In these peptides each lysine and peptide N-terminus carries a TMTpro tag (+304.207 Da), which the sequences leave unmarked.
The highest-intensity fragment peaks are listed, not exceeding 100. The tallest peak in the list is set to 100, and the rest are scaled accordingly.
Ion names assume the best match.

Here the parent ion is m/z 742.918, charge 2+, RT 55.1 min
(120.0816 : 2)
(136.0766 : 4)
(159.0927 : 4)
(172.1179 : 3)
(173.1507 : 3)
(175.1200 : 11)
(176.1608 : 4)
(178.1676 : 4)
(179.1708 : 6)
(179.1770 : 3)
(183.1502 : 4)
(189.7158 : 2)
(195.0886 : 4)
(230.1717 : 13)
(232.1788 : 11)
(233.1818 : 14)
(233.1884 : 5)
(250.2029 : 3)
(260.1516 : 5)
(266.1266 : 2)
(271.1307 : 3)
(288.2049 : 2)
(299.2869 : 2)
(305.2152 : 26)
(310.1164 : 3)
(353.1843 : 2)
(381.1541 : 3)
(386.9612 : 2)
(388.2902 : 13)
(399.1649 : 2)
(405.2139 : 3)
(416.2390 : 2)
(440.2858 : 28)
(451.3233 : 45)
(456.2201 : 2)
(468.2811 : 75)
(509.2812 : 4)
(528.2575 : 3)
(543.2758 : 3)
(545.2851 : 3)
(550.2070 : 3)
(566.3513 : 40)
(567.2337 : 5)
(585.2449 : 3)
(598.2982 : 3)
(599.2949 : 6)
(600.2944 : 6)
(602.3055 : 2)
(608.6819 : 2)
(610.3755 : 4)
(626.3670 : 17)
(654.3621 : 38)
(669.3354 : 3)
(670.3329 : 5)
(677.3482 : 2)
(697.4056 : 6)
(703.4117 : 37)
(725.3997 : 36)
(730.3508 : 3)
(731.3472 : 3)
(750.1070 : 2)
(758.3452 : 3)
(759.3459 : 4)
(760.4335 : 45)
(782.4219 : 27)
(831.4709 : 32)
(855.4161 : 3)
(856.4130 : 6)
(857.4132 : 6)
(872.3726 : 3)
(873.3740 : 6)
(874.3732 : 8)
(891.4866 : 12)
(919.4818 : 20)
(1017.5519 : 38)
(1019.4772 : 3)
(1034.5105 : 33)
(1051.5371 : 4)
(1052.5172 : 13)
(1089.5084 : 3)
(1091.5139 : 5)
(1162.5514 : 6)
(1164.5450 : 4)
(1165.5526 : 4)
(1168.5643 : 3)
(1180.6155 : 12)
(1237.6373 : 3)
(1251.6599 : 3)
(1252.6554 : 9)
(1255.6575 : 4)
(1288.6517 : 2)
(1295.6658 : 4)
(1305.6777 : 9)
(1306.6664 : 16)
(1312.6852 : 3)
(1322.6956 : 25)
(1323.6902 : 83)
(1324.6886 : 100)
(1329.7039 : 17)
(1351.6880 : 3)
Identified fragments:
  136.0766 immonium Y
  159.0927 immonium W
  195.0886 internal-GH
  266.1266 internal-AGH
  305.2152 tag ion
  310.1164 internal-GHD
  381.1541 internal-AGHD
  416.2390 y5^2
  440.2858 a1
  451.3233 y1
  468.2811 b1
  509.2812 y6^2
  566.3513 y2
  626.3670 a2
  654.3621 b2
  697.4056 a3
  703.4117 y3
  725.3997 b3
  760.4335 y4
  782.4219 b4
  831.4709 y5
  891.4866 a5
  919.4818 b5
  1017.5519 y6
  1034.5105 b6
Candidate sequences:
1. YWAGHDK	confident
Modifications: only the fixed ones | Calculated mass: 1483.8069 Da | Share of listed intensity explained: 51% | Bonds covered: 6 of 6 | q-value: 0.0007 | Protein: Contactin-1 (Cntn1, P12960) | Organism: Mus musculus | Precursor neutral mass: 1483.821 Da

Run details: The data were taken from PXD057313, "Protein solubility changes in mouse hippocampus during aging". The sample derives from Mus musculus. Sample details: run type: fraction series; material: hippocampus; fraction: 8. Proteins were cut into peptides with trypsin. Fragmentation by HCD; spectra measured on Orbitrap Exploris 480.